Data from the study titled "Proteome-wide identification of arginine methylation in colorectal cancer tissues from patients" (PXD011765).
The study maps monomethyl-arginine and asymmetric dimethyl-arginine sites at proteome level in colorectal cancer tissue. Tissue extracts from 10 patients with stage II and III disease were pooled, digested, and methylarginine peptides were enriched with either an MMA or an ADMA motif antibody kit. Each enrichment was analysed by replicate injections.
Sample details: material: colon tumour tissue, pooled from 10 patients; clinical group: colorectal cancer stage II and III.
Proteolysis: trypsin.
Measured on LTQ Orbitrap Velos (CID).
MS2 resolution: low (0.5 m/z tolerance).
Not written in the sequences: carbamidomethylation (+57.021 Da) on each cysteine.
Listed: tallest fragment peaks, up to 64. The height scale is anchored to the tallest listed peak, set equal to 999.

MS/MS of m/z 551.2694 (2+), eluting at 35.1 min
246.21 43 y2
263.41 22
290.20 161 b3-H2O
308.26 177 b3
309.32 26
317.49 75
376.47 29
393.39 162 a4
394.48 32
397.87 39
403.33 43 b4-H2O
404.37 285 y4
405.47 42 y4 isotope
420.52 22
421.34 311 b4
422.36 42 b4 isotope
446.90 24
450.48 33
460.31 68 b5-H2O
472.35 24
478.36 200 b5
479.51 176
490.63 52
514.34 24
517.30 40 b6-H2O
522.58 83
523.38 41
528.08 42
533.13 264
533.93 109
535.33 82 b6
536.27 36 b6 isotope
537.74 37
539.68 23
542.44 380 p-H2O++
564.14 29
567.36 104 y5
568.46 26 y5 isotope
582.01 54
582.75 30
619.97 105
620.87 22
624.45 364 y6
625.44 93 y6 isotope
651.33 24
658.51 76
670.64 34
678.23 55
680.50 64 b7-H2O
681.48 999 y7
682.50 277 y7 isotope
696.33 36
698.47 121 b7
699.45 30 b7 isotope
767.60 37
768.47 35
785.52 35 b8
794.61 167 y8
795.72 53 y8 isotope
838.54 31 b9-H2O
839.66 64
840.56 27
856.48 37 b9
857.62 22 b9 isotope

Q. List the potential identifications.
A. GSYLGGYSAGR(me)
Certainty: 99%

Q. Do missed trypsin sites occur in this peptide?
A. It has none.

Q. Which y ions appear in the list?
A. y2, y4, y5, y6, y7 and y8.

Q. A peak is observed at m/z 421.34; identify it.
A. The identity of the m/z 421.34 peak is b4: the first 4 residues (GSYL), charge 1+.

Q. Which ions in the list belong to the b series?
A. b3, b4, b5, b6, b7, b8 and b9.